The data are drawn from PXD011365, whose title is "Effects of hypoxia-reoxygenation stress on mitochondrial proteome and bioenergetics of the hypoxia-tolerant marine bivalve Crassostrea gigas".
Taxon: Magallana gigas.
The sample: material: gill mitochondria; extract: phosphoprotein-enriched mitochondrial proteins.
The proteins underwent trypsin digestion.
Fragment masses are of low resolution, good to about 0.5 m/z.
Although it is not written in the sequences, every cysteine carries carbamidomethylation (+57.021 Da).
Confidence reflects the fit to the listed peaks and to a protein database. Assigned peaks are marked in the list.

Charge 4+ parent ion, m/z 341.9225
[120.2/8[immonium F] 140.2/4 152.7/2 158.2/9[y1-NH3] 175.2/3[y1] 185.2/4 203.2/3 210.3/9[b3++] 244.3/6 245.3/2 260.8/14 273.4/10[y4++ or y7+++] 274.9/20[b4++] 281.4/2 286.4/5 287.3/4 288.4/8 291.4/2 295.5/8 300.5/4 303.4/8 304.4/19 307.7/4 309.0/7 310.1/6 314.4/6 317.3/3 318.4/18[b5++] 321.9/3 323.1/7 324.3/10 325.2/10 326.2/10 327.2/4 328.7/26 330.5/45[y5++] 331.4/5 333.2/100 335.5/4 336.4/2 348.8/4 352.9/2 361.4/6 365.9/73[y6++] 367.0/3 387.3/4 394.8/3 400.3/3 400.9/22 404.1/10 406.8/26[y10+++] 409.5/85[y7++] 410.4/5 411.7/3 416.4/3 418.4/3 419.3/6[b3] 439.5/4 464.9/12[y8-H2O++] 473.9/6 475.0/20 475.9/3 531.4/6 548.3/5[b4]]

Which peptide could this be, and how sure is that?
FRDESANRVDR
Confidence: very high